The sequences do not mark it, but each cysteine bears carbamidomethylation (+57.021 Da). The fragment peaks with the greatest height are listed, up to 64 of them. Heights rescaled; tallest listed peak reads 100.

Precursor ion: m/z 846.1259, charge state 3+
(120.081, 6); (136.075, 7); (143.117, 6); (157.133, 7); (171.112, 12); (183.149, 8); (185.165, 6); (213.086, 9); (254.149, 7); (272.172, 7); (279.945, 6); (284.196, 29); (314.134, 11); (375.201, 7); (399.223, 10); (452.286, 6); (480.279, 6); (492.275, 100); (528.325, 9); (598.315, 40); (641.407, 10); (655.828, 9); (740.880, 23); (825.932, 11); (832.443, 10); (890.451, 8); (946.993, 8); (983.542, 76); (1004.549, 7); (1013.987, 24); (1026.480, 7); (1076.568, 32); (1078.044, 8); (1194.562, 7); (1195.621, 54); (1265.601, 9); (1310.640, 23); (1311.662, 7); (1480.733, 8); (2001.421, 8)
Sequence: IGLVNFLEGIGIDPDPNMIKQPR [high, 99%]
Chemical formula: C114H186N30O33S
Calculated mass: 2535.3519 Da
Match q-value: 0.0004
Measured neutral mass: 2535.356 Da
Order not fixed by the main ion series: I1-G2, V4-F6, G9-I10, G11-I12, P14-D15, P16-M18, K20-Q21, P22-R23
Matched peaks: 272.17 is y2, 528.33 is y4, 641.41 is y5, 983.54 is y8, 492.28 is y8 2+, 1195.62 is y10, 598.32 is y10 2+, 1310.64 is y11, 655.83 is y11 2+, 740.88 is y13 2+, 825.93 is y15 2+, 890.45 is y16 2+, 946.99 is y17 2+, 171.11 is b2, 284.20 is b3, 480.28 is b5-NH3, 143.12 is a2, 213.09 is int(DP), 375.20 is int(NFL), 399.22 is int(IGID), 120.08 is imm. F

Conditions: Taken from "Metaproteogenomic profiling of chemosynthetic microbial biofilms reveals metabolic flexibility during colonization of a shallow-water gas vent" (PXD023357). Conditions of this sample: organism: microbial mat metagenome (Epsilon- and Gammaproteobacteria); material: filamentous microbial biofilm; setting: shallow-water marine gas vent, about 3 m depth; extract: total protein, Laemmli buffer and urea, in-gel trypsin digest; method: label-free nanoLC-MS/MS, C18, Q Exactive HF, data-dependent acquisition. Proteolysis: trypsin.